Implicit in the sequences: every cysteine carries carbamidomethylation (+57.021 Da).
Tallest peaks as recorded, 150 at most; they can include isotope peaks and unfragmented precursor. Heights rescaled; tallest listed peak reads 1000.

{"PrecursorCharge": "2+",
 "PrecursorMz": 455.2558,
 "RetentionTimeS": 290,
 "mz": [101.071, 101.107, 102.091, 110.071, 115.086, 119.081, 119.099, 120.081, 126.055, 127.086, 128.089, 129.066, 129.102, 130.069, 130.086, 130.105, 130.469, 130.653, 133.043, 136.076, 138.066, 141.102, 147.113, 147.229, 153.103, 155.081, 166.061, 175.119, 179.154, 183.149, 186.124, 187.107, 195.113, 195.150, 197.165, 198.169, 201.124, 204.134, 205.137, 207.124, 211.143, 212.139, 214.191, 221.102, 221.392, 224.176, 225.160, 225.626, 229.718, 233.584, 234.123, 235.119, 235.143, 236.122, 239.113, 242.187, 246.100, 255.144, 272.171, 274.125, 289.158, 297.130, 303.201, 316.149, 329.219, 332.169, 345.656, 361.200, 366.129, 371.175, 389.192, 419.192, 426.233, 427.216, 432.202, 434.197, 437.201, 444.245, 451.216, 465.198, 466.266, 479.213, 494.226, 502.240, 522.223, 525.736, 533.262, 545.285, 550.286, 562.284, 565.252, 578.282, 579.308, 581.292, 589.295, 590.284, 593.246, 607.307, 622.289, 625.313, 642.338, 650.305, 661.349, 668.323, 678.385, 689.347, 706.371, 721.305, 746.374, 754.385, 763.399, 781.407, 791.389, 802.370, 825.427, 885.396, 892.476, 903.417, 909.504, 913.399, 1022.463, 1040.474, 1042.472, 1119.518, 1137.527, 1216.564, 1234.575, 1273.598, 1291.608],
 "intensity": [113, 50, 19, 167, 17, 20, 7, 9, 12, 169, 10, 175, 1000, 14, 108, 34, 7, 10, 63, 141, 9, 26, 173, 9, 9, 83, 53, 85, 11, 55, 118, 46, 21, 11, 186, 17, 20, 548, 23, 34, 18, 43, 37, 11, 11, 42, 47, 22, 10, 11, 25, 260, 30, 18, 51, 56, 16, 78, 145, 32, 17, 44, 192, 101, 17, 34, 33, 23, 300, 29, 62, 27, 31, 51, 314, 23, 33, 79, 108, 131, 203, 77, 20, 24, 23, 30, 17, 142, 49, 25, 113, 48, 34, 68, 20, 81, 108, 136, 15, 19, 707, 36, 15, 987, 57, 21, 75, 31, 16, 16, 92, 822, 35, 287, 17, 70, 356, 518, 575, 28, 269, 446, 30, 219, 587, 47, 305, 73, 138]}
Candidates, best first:
1. KLSDYVGK - 99%
Modifications: none
Calculated mass: 908.4967 Da
Precursor mass error: +0.3 ppm
Explained intensity: 45%
Order not fixed by the main ion series: none
Peaks accounted for:
147.113: y1
204.134: y2
303.201: y3
466.266: y4
581.292: y5
668.323: y6
781.407: y7
242.187: b2
329.219: b3
444.245: b4
607.307: b5
706.371: b6
763.399: b7
129.102: y1-H2O
130.086: y1-NH3
186.124: y2-H2O
187.107: y2-NH3
224.176: b2-H2O
225.160: b2-NH3
426.233: b4-H2O
427.216: b4-NH3
589.295: b5-H2O
590.284: b5-NH3
689.347: b6-NH3
746.374: b7-NH3
101.107: a1
214.191: a2
678.385: a6
909.504: parent
316.149: int(LSD)
366.129: int(SDY)
465.198: int(SDYV)
479.213: int(LSDY)
136.076: imm Y
130.105: y1-H2O iso1
205.137: y2 iso1

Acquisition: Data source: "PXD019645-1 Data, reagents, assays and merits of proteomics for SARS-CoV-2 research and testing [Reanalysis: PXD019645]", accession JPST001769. The peptides come from proteins digested with trypsin. Analysis was carried out on Orbitrap Fusion Lumos.